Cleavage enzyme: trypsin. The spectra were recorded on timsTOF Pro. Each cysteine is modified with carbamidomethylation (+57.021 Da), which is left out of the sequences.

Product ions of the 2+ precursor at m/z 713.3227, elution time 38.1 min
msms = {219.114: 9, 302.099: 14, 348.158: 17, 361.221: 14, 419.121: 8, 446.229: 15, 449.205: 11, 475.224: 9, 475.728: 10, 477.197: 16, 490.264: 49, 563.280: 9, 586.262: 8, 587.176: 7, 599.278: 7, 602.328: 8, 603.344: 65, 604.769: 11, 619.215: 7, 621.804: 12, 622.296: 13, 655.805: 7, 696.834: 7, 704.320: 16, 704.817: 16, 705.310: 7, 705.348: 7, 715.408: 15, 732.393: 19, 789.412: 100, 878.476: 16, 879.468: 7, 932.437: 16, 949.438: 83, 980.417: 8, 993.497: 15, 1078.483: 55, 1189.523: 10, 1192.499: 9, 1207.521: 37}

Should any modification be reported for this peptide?
Modifications to report: none.

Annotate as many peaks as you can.
ion	m/z
y3+ +SVR	361.221
y4+ +E	490.264
y5+ +I	603.344
y6+ +E	732.393
y7+ +G	789.412
y8+ +C	949.438
y8++	475.224
y9+ +E	1078.483
y10+ +E	1207.521
b2+ +AF	219.114
b3+ +E	348.158
b4+ +E	477.197
y10-H2O+	1189.523
b5-H2O+	619.215
a4+	449.205
p-H2O++	704.320
p-NH3++	704.817
internal EEC	419.121
y8++ M+1	475.728

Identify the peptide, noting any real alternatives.
AFEECGEIESVR
Confidence: almost certain, 99%

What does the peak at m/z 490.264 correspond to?
m/z 490.264 = y4+; the last 4 residues (ESVR), charge 1+.

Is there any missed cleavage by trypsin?
No.

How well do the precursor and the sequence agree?
Referenced to the computed m/z of 713.3194, the error is +4.7 ppm.